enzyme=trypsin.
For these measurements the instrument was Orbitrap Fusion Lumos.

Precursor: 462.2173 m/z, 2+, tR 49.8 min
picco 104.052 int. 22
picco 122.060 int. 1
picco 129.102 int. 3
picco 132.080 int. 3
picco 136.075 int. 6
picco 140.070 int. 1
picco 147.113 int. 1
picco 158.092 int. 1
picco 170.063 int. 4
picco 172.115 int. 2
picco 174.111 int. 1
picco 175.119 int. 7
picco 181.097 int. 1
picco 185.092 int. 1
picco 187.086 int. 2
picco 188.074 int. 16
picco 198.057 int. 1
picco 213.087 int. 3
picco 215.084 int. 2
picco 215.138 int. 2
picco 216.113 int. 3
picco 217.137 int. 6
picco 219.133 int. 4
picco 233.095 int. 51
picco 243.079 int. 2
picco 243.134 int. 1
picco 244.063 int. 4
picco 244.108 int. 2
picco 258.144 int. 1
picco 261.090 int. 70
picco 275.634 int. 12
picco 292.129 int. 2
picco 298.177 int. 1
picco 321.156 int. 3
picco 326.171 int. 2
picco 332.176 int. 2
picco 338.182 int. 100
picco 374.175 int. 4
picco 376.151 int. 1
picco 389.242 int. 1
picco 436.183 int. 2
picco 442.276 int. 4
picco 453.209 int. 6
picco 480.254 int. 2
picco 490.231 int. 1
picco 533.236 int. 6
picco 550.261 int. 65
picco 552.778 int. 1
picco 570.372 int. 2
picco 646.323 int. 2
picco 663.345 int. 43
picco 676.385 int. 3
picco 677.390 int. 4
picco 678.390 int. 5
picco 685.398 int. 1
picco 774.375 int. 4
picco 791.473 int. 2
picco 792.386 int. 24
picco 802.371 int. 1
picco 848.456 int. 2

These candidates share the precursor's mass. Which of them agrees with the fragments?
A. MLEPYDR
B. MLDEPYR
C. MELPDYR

Answer: C

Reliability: near certain, 99%
Fragment ions: 104.052: immonium M, 136.075: immonium Y, 158.092: y1-NH3+, 175.119: y1+, 185.092: int PD-CO, 213.087: int PD, 215.138: int EL-CO, 233.095: a2+, 243.079: b2-H2O+, 243.134: int EL, 261.090: b2+, 275.634: y4++, 321.156: y2-NH3+, 326.171: int LPD, 332.176: y5++, 338.182: y2+, 374.175: b3+, 376.151: int PDY, 436.183: y3-NH3+, 453.209: y3+, 533.236: y4-NH3+, 550.261: y4+, 646.323: y5-NH3+, 663.345: y5+, 774.375: y6-H2O+, 792.386: y6+